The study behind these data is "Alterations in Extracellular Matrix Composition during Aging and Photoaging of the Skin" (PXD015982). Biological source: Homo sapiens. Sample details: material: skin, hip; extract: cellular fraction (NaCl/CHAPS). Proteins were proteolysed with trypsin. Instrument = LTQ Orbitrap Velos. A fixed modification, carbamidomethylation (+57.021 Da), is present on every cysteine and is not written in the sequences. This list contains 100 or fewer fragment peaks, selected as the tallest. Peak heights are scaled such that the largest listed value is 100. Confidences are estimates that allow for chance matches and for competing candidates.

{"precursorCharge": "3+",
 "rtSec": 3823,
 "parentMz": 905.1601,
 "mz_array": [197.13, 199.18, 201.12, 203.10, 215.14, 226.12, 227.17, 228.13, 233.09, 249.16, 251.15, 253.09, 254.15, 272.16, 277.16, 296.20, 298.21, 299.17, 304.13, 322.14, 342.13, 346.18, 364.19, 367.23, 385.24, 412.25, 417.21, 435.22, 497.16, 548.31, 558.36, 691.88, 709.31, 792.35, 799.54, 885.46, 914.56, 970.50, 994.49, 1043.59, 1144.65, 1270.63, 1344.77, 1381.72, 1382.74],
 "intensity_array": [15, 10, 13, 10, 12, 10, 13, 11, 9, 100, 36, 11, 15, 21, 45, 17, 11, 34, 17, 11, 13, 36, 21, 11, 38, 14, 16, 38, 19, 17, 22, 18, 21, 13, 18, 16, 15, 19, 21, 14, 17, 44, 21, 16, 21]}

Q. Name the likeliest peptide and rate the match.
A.
#1 IYSALILHDDEVTVTEDKINALIK (0.99)

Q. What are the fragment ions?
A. y(5) 558.36 | y(7) +KI 799.54 | y(8) +D 914.56 | y(9) +E 1043.59 | y(10) +T 1144.65 | y(12) +TV 1344.77 | y(17)²⁺ 970.50 | b(2) +IY 277.16 | b(3) +S 364.19 | b(4) +A 435.22 | b(5) +L 548.31 | b(11) 1270.63 | b(3)-H2O 346.18 | b(4)-H2O 417.21 | a(2) 249.16 | int(LI-CO) 199.18 | int(VT) 201.12 | int(LI) 227.17 | int(IN) 228.13 | int(LH) 251.15 | int(HD) 253.09 | int(SAL-H2O) 254.15 | int(SAL) 272.16 | int(ALI) 298.21 | int(INA) 299.17 | int(YSA-H2O) 304.13 | int(YSA) 322.14 | int(SALI) 385.24 | int(INAL) 412.25 | int(HDDE) 497.16